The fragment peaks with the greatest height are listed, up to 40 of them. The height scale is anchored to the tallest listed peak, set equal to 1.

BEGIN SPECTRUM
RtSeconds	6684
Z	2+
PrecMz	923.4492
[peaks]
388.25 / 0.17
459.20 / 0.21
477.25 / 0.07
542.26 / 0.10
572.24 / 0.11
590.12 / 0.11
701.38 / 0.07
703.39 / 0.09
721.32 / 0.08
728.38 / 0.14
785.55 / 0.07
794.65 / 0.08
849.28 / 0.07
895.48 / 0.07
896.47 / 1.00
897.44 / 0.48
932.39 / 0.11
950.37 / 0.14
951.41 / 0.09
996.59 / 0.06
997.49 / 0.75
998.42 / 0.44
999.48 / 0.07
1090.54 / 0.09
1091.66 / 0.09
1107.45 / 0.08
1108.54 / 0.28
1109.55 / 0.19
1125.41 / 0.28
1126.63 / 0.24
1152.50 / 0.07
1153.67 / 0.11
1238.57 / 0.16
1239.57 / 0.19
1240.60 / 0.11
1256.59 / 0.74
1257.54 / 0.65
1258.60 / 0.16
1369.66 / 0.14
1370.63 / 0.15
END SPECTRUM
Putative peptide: EEFAIMQTPAGELYDK(+4.03), 0.99
Modifications: a SILAC label on K16 | Error: +1.9 ppm | Matched intensity: 87% | Order not shown by the fragments: F3-A4, P9-A10, G11-E12, L13-K16
Fragment assignments: y8 = 896.47, y9 = 997.49, y11 = 1256.59, y11 13C = 1257.54, y8 13C = 897.44, y9 13C = 998.42, y10 = 1125.41, y10-NH3 = 1108.54, b4-H2O = 459.20, y10-NH3 13C = 1109.55, y11-NH3 = 1239.57, b3-H2O = 388.25, y11-H2O = 1238.57, y12 13C = 1370.63, y12 = 1369.66, y6 = 728.38, b8 = 950.37, b5-H2O = 572.24, b5 = 590.12, y11-NH3 13C = 1240.60, b8-H2O = 932.39, y4 = 542.26, b8 13C = 951.41, b6-H2O = 703.39, y14++ = 794.65, b6 = 721.32, y10-H2O = 1107.45, b7 = 849.28, b4 = 477.25, y14-H2O++ = 785.55

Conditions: The sample is from Homo sapiens. Conditions of this sample: strain: RPE-1; material: cell lysate; extract: GFP nanotrap immunoprecipitation; silac channels: GFP (light), GFP-SNX3 (medium), GFP-SNX12 (heavy). The peptides result from digestion with trypsin. Fragmentation by CID; spectra measured on LTQ Orbitrap Velos. Fragment m/z values are accurate only to about 0.5.